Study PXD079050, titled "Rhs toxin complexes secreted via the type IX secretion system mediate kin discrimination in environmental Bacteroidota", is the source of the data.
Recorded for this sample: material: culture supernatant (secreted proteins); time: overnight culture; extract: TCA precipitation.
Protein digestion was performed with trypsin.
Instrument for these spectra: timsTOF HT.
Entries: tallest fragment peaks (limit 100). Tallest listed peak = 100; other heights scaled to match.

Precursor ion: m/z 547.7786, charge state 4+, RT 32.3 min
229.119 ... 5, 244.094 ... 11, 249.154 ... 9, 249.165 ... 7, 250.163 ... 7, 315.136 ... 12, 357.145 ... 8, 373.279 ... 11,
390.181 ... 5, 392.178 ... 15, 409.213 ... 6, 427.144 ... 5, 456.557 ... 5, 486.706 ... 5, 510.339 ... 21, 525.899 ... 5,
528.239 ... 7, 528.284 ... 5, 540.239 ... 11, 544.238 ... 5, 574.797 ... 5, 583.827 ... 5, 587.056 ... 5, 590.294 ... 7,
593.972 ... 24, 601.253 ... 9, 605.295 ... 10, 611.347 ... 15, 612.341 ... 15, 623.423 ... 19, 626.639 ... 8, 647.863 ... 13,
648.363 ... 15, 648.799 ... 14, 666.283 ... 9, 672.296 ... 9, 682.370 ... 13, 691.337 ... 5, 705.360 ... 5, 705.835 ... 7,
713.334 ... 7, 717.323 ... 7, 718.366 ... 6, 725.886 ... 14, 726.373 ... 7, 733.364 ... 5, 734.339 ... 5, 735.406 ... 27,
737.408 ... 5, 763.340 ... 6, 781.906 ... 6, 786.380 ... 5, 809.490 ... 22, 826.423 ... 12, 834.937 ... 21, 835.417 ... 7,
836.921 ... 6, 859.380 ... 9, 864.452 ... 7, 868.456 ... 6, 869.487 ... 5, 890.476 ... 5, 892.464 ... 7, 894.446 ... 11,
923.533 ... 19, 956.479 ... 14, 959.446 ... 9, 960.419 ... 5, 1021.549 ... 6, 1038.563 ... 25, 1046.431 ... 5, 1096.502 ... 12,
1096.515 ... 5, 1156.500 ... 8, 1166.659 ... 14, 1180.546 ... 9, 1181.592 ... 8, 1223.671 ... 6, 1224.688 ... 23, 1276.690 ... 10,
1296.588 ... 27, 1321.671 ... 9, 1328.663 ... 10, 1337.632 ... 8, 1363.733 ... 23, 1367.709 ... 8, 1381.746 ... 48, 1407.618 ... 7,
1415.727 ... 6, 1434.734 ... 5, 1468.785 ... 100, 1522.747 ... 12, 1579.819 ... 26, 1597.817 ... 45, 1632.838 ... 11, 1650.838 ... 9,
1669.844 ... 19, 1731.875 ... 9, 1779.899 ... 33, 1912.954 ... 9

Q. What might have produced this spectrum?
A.
* YLDQAESSAGKDNGEIHLLK [99%]

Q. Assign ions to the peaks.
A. 229.119 -> int LD; 244.094 -> int DQ; 373.279 -> y3; 392.178 -> b3; 510.339 -> y4; 583.827 -> y10^2+; 612.341 -> y11^2+; 623.423 -> y5; 647.863 -> y12^2+; 648.363 -> y12^2+ 13C; 682.370 -> y13-H2O^2+; 725.886 -> y14-H2O^2+; 726.373 -> y14-NH3^2+; 809.490 -> y7; 826.423 -> y16-NH3^2+; 834.937 -> y16^2+; 923.533 -> y8; 956.479 -> y18^2+; 1021.549 -> y9-NH3; 1038.563 -> y9; 1166.659 -> y10; 1223.671 -> y11; 1276.690 -> y12-H2O; 1363.733 -> y13-H2O; 1381.746 -> y13; 1468.785 -> y14; 1579.819 -> y15-H2O; 1597.817 -> y15; 1650.838 -> y16-H2O; 1779.899 -> y17-NH3

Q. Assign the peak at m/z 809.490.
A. The peak at m/z 809.490 comes from y7, that is, the last 7 residues (GEIHLLK), charge 1+.

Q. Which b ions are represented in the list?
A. b3.

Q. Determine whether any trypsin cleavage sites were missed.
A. 1 missed, following K11.